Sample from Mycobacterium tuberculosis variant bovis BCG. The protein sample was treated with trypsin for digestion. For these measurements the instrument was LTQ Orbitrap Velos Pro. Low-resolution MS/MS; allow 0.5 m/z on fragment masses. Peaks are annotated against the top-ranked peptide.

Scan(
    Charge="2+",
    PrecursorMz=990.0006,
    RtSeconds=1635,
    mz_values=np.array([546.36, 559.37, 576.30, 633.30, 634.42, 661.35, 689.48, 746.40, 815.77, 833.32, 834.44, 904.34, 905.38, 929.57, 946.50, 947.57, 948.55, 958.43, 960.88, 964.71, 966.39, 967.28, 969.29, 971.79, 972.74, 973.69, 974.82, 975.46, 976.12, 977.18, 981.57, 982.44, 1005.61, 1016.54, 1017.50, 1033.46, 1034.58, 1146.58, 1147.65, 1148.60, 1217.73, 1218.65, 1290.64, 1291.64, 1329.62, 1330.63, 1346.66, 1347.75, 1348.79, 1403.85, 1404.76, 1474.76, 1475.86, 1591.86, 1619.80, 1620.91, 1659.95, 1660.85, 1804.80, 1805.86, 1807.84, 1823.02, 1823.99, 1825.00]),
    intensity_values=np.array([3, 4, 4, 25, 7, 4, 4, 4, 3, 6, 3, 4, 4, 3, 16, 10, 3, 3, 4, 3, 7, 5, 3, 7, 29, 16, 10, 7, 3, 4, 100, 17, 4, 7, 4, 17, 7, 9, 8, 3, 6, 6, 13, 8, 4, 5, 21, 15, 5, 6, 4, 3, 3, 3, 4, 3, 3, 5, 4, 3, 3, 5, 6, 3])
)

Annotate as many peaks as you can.
ion	m/z
y5	546.36
y6 +S	633.30
y9 +LAE	946.50
y13	1290.64
y14 +I	1403.85
y15 +A	1474.76
y17 +AN	1659.95
y18 +Y	1823.02
b5	576.30
b6 +I	689.48
b7 +G	746.40
b9 +SA	904.34
b10 +E	1033.46
b12 +LA	1217.73
b13 +E	1346.66
b16 +SSV	1619.80
b5-NH3	559.37
b10-NH3	1016.54
b13-NH3	1329.62
a6	661.35
a10	1005.61
a16	1591.86
y11 or b11	1146.58
y6 isotope	634.42
y9 isotope	947.57
b10-NH3 isotope	1017.50
b10 isotope	1034.58
b12 isotope	1218.65
y13 isotope	1291.64
b13 isotope	1347.75
y14 isotope	1404.76
y15 isotope	1475.86
b16 isotope	1620.91
y18 isotope	1823.99

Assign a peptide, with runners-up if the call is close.
RYANAIGSAELAESSVQGR
Assignment confidence: 0.99
Competing matches: none

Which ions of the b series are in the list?
b5, b6, b7, b9, b10, b12, b13 and b16.

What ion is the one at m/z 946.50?
For m/z 946.50, the assignment is y9: the last 9 residues (LAESSVQGR), charge 1+.

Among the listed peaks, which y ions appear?
y5, y6, y9, y13, y14, y15, y17 and y18.

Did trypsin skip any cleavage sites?
Yes, 1; the enzyme did not cut after R1.